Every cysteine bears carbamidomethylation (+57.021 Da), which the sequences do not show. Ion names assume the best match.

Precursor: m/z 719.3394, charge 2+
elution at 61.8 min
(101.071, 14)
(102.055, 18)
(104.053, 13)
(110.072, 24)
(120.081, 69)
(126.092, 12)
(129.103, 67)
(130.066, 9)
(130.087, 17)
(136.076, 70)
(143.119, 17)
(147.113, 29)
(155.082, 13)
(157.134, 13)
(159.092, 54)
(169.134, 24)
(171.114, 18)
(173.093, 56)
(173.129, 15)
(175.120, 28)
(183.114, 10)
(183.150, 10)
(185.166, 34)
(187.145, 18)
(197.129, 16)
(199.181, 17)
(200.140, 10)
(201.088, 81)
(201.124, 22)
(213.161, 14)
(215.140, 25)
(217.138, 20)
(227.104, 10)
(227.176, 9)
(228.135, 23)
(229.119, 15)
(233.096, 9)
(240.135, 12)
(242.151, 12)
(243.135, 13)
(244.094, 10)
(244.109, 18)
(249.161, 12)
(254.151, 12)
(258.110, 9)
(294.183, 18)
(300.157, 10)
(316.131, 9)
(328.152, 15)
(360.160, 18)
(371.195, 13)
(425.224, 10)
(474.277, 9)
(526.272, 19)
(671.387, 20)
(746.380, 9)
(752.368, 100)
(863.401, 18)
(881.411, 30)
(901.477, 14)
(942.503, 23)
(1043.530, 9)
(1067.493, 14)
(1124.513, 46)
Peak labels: y6 752.368, b2 201.088, immonium F 120.081, y1-H2O 129.103, a2 173.093, immonium W 159.092, y9 1124.513, y7 881.411, y1 147.113, int EI-CO 215.140, y4 526.272, int IG 171.114, y7-H2O 863.401, y2 294.183, int GW 244.109, immonium E 102.055, int IG-CO 143.119, y1-NH3 130.087, int PET 328.152, y8 1067.493, immonium M 104.053, b4 371.195, int EI 243.135, int EP 227.104, int EIG 300.157, y3 425.224, int WE 316.131, int TM 233.096
Putative IDs:
1. AEIGWEPETMFK | 0.99
PTMs: none | Formula: C66H96N14O20S | Mass error: -0.2 ppm | Backbone bonds with an ion: 9 of 11 | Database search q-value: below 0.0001 | Neutral mass: 1436.664 Da

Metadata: Sample conditions: organism: mouse cecal microbiota; treatment: 100% U-13C glucose labelling; medium: deoxygenated M9 medium with 0.3 g/L sodium thioglycolate; setting: anaerobic incubation. Enzyme used for proteolysis: trypsin. Mass spectrometer Orbitrap Fusion Lumos, fragmentation HCD.